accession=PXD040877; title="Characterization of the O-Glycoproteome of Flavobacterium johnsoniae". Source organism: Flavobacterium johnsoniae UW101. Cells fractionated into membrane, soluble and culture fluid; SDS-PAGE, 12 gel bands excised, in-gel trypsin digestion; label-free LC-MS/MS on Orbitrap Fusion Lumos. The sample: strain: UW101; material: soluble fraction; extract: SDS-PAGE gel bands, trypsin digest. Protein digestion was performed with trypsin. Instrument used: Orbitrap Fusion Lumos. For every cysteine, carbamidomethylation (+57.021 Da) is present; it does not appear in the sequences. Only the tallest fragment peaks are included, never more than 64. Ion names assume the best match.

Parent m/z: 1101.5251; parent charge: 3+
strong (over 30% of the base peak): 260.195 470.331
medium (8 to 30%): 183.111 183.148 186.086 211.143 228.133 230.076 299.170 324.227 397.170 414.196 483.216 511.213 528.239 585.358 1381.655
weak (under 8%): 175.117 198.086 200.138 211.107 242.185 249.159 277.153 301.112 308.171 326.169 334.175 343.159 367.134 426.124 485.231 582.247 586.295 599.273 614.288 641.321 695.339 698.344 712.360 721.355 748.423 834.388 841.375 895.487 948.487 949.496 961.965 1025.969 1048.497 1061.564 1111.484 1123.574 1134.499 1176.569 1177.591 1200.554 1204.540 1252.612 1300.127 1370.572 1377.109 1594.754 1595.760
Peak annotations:
470.331,y4
260.195,y2
211.143,int PI
228.133,b2
183.148,int PI-CO
414.196,b4
299.170,b3
585.358,y5
528.239,b5
511.213,b5-NH3
324.227,int PII
1381.655,y11
230.076,int DN
186.086,int NA
397.170,b4-NH3
1252.612,y10
200.138,a2
211.107,b2-NH3
1123.574,y9
326.169,int DPI
695.339,b7-NH3
343.159,int DNL
1061.564,b10
748.423,y6
641.321,b6
895.487,y7
301.112,int NAD
1204.540,b21++
242.185,y2-H2O
1595.760,y13 iso1
712.360,b7
948.487,b9
1594.754,y13
308.171,int AVH
Top candidate: INADNLAVHLDTFHM[+15.9949]NVEENNFYDPIIK
Match confidence: firm, 99%
Modified residues: oxidation on M15; Elemental formula: C147H220N38O47S; Explained intensity: 72%; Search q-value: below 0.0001; Source protein: Xylose isomerase domain protein TIM barrel (Fjoh_4045, A5FCK9); Position in protein: 169-196; Order taken from the database: I1-N2, V8-H9, D11-M15, N16-V17, P25-I26, I27-K28